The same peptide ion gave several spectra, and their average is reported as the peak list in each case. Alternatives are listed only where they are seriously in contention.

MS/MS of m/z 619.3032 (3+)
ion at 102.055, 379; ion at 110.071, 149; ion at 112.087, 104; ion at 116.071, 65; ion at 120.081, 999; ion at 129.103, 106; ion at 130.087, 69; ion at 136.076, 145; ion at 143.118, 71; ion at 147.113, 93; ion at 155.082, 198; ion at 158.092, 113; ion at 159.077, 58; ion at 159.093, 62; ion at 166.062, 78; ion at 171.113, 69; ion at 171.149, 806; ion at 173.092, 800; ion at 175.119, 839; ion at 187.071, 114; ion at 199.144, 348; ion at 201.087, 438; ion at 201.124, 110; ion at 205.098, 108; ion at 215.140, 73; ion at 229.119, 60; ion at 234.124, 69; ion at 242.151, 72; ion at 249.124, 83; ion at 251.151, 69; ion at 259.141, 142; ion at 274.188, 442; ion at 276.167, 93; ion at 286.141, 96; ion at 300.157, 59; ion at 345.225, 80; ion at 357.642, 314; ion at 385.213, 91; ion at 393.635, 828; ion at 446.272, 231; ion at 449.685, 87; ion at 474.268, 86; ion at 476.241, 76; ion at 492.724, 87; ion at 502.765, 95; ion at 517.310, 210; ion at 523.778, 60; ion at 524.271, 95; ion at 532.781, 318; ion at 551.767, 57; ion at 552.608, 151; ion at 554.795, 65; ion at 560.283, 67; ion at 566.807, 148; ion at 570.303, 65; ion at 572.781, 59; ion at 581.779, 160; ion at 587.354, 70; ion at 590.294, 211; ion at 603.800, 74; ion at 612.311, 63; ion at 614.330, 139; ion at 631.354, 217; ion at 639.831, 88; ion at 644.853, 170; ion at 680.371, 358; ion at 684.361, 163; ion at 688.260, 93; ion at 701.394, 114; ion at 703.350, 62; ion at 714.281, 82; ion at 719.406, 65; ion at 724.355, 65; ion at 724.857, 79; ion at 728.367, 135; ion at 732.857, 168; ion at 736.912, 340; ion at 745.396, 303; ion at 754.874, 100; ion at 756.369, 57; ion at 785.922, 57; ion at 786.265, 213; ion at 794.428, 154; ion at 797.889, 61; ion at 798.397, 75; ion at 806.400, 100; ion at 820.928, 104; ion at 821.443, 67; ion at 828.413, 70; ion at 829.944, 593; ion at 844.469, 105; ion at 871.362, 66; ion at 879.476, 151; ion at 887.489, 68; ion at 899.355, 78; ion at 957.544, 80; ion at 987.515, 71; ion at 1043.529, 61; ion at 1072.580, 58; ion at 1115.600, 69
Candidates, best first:
1. AEFGEVDILVNNAGITR plus a potassium ion in place of a proton (+37.956 Da), site not determined - high, 99%
Organism: Escherichia coli
Peak assignments:
immonium E: 102.055
immonium R-17: 112.087
immonium F: 120.081
y(1)-17: 158.092
a(2): 173.092
y(1): 175.119
b(2): 201.087
int AGI: 242.151
y(2)-17: 259.141
y(2): 276.167
int GEV: 286.141
y(4): 446.272
y(5): 517.310
y(15)^3: 552.608
y(11)-17^2: 603.800
y(11)^2: 612.311
y(6)-17: 614.330
y(6): 631.354
y(7)-17: 728.367
y(7): 745.396
y(14)^2: 754.874
b(7): 786.265
y(15)^2: 828.413
y(8): 844.469
a(8): 871.362
b(8): 899.355
y(9): 957.544

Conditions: The sample was sourced from Escherichia coli. The fragments were produced by HCD.